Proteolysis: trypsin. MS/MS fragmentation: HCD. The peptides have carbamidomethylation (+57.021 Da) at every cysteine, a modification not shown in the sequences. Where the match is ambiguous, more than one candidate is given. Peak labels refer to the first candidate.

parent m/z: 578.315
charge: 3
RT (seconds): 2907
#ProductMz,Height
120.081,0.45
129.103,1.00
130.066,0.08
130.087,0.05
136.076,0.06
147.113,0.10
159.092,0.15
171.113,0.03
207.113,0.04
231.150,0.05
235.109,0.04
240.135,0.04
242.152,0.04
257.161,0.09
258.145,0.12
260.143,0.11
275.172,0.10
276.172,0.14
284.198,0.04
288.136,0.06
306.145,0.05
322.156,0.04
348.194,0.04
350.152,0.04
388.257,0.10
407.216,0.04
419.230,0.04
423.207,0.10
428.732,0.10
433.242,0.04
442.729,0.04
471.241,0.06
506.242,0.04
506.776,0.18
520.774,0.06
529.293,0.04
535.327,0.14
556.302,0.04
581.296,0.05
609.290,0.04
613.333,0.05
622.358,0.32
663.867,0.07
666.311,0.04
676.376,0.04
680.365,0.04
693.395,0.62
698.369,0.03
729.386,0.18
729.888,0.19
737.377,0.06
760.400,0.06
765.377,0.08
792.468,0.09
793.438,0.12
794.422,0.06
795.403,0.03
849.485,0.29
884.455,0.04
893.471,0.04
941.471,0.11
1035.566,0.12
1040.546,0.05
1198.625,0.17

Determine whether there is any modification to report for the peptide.
No, nothing to report.

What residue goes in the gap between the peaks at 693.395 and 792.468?
The difference is 99.073, which corresponds to valine (V), residue mass 99.068.

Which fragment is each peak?
120.081 [imm(F)], 129.103 [y1-H2O+], 130.087 [y1-NH3+], 136.076 [imm(Y)], 147.113 [y1+], 159.092 [imm(W)], 171.113 [int. VA], 207.113 [int. SF-CO], 235.109 [int. SF], 242.152 [int. LQ], 257.161 [y2-H2O+], 258.145 [y2-NH3+], 260.143 [int. KM], 275.172 [y2+], 276.172 [b2+], 288.136 [int. ASF-H2O], 306.145 [int. ASF], 322.156 [int. YW-CO], 348.194 [int. SFL], 350.152 [int. YW], 388.257 [y3+], 407.216 [b3+], 419.230 [int. ASFL], 423.207 [int. MKY], 442.729 [b6++], 471.241 [b7++], 506.242 [int. YWGV], 520.774 [b8++], 529.293 [y13+++], 535.327 [y4+], 609.290 [int. MKYW], 622.358 [y5+], 663.867 [y11++], 676.376 [y6-NH3+], 680.365 [b5-H2O+], 693.395 [y6+], 698.369 [b5+], 729.386 [y12++], 729.888 [b12++], 792.468 [y7+], 793.438 [y13++], 849.485 [y8+], 884.455 [b6+], 941.471 [b7+], 1035.566 [y9+], 1040.546 [b8+], 1198.625 [b10+]

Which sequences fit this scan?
{"FKMKYWGVASFLQK": 0.99}